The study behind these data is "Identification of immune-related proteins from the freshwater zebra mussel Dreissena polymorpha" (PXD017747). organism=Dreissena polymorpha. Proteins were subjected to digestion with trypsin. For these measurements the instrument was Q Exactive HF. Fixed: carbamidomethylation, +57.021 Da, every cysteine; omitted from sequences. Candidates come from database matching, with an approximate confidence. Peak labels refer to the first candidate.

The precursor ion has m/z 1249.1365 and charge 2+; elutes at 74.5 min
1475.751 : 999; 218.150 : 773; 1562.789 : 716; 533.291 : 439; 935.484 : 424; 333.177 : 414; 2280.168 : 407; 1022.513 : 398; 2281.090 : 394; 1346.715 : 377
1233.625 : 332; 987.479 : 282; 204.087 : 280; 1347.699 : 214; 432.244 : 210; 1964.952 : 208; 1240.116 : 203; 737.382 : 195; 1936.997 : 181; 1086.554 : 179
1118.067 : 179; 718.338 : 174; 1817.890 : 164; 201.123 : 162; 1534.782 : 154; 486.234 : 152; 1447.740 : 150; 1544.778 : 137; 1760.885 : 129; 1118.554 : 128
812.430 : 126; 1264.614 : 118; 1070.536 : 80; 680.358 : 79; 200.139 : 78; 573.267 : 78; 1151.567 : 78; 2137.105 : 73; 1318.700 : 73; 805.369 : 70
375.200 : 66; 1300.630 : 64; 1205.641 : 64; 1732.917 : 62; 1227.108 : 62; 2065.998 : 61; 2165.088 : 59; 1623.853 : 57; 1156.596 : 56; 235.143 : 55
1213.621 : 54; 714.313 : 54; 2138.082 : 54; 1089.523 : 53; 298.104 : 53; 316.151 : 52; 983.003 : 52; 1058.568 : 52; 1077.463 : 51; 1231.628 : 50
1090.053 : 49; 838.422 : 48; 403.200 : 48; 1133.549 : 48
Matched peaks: 218.150 y2, 333.177 y3, 432.244 y4, 533.291 y5, 680.358 y6, 737.382 y7, 838.422 y8, 935.484 y9, 1022.513 y10, 1151.567 y11, 1118.067 y21²⁺, 987.479 b9, 1086.554 b10, 1233.625 b11, 1346.715 b12, 1475.751 b13, 1562.789 b14, 1760.885 b16, 1817.890 b17, 1964.952 b18, 983.003 b18²⁺, 2065.998 b19, 2165.088 b20, 200.139 y2-H2O, 201.123 y2-NH3, 316.151 y3-NH3, 1133.549 y11-H2O, 1544.778 b14-H2O, 235.143 a2, 1058.568 a10, 1534.782 a14, 2137.105 a20, 1240.116 p-H2O²⁺, 403.200 int(PTGF)
Putative peptide: VYGPGLERDVFLESPTGFTVDAK - secure
Modifications: none
Elemental formula: C114H173N27O36
Intensity explained: 69%
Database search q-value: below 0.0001
Taxon: Dreissena polymorpha